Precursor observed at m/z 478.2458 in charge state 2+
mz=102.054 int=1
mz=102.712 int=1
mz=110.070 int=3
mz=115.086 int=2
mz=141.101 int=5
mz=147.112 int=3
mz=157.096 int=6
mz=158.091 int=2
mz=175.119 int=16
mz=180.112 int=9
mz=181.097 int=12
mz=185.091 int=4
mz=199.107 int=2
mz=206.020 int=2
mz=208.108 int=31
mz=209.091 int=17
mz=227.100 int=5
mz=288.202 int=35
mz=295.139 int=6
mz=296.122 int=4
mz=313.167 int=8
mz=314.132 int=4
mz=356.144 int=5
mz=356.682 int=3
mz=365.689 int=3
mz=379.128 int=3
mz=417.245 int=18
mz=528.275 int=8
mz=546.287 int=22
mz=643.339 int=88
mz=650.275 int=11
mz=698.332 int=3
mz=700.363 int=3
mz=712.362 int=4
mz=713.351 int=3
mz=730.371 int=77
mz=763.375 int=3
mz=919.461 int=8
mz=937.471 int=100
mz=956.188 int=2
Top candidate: QPSPEEIR - 80%; else QPSPEELR - 20%
Precursor neutral mass: 954.477 Da
Fragment assignments for the leading candidate:
immonium E: 102.05
internal-PS-CO: 157.10
y1-NH3: 158.09
y1: 175.12
internal-PS: 185.09
internal-PE-CO: 199.11
b2-H2O: 208.11
b2-NH3: 209.09
internal-PE: 227.10
y2: 288.20
b3-H2O: 295.14
b3-NH3: 296.12
y5-H2O^2+: 313.17
internal-SPE: 314.13
internal-PEE: 356.14
y6-H2O^2+: 356.68
y6^2+: 365.69
y3: 417.25
y4-H2O: 528.28
y4: 546.29
y5: 643.34
b6-H2O: 650.28
y6-H2O: 712.36
y6-NH3: 713.35
y6: 730.37

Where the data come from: The protease here was trypsin. Acquisition instrument: Orbitrap Fusion Lumos.